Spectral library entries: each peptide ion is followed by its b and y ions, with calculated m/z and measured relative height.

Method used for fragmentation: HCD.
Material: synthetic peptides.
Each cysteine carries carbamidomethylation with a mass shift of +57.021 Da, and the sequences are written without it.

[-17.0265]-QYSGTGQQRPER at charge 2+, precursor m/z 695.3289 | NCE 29
175.119: 88 = y1
275.103: 6 = b2
362.135: 13 = b3
401.214: 100 = y3
419.156: 13 = b4
435.731: 13 = y7^2+
486.254: 5 = y8^2+
514.765: 16 = y9^2+
520.204: 22 = b5
557.315: 5 = y4
558.281: 5 = y10^2+
577.225: 7 = b6
833.342: 6 = b8
989.444: 51 = b9
1215.539: 57 = b11

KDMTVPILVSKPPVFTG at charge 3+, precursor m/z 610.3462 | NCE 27
177.087: 74 = y2
244.129: 4 = b2
324.155: 12 = y3
336.673: 39 = b6^2+
375.170: 2 = b3
393.215: 8 = b7^2+
449.757: 19 = b8^2+
466.266: 3 = y9^2+
476.217: 4 = b4
499.291: 5 = b9^2+
520.277: 2 = y5
542.807: 1 = b10^2+
575.286: 100 = b5
606.855: 3 = b11^2+
617.329: 61 = y6
627.876: 3 = y12^2+
655.381: 4 = b12^2+
672.339: 15 = b6
703.907: 2 = b13^2+
745.424: 15 = y7
753.442: 52 = b14^2+
785.423: 100 = b7
826.976: 39 = b15^2+
832.456: 56 = y8
898.507: 56 = b8
931.525: 42 = y9
997.575: 18 = b9
1044.609: 19 = y10
1084.607: 8 = b10
1157.693: 1 = y11
1212.702: 3 = b11

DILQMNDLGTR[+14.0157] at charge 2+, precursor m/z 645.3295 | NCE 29
189.135: 5 = y1
229.118: 58 = b2
290.182: 3 = y2
342.202: 22 = b3
347.204: 17 = y3
460.288: 18 = y4
470.261: 8 = b4
474.732: 9 = y8^2+
531.274: 13 = y9^2+
575.315: 10 = y5
601.301: 1 = b5
689.358: 45 = y6
820.398: 100 = y7
948.457: 57 = y8
1061.541: 30 = y9

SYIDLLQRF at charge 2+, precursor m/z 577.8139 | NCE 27
166.086: 2 = y1
251.103: 77 = b2
322.187: 12 = y2
338.711: 1 = y5^2+
364.187: 10 = b3
450.246: 31 = y3
452.766: 11 = y7^2+
479.214: 15 = b4
495.274: 2 = b8^2+
534.298: 2 = y8^2+
563.330: 46 = y4
592.298: 8 = b5
676.414: 34 = y5
705.382: 3 = b6
791.441: 100 = y6
904.525: 75 = y7
989.541: 2 = b8

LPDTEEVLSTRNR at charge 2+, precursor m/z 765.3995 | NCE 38
175.119: 44 = y1
211.144: 4 = b2
289.162: 13 = y2
326.171: 8 = b3
423.251: 14 = y7^2+
427.219: 4 = b4
487.773: 23 = y8^2+
552.294: 7 = y9^2+
556.261: 5 = b5
602.818: 100 = y10^2+
633.343: 7 = y5
660.331: 25 = y11^2+
685.304: 7 = b6
708.857: 63 = y12^2+
746.427: 13 = y6
845.495: 7 = y7
974.538: 6 = y8
1103.580: 5 = y9

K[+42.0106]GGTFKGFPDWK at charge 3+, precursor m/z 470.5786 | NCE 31
147.113: 23 = y1
228.134: 14 = b2
273.140: 7 = y4^2+
285.156: 12 = b3
333.192: 100 = y2
359.698: 3 = b7^2+
386.203: 12 = b4
433.232: 3 = b8^2+
439.232: 5 = y7^2+
448.219: 7 = y3
512.766: 4 = y8^2+
533.272: 6 = b5
539.272: 5 = b10^2+
545.272: 66 = y4
563.290: 2 = y9^2+
591.801: 4 = y10^2+
620.311: 24 = y11^2+
661.367: 4 = b6
692.340: 11 = y5
718.388: 13 = b7
749.362: 36 = y6
865.457: 15 = b8
877.457: 9 = y7
1024.525: 1 = y8
1077.536: 4 = b10

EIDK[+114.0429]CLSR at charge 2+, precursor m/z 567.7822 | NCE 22
175.119: 24 = y1
243.134: 24 = b2
262.151: 51 = y2
358.161: 9 = b3
375.235: 24 = y3
389.205: 24 = y5^2+
446.719: 78 = y6^2+
503.261: 21 = y7^2+
535.266: 70 = y4
600.299: 12 = b4
760.329: 4 = b5
777.404: 24 = y5
873.413: 15 = b6
892.431: 100 = y6
960.445: 11 = b7

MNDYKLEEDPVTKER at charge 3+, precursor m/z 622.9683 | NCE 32
175.119: 11 = y1
246.091: 12 = b2
267.156: 4 = y4^2+
304.162: 6 = y2
316.690: 2 = y5^2+
361.118: 18 = b3
365.216: 100 = y6^2+
422.730: 9 = y7^2+
432.257: 11 = y3
487.251: 3 = y8^2+
524.181: 5 = b4
533.304: 73 = y4
551.772: 9 = y9^2+
569.740: 5 = b9^2+
608.314: 15 = y10^2+
618.266: 2 = b10^2+
632.373: 21 = y5
652.276: 2 = b5
672.362: 19 = y11^2+
729.425: 56 = y6
753.894: 16 = y12^2+
765.360: 7 = b6
811.407: 20 = y13^2+
844.452: 10 = y7
868.429: 30 = y14^2+
894.403: 6 = b7
973.495: 9 = y8
1023.445: 3 = b8
1102.537: 13 = y9
1138.472: 20 = b9
1215.622: 13 = y10
1343.717: 1 = y11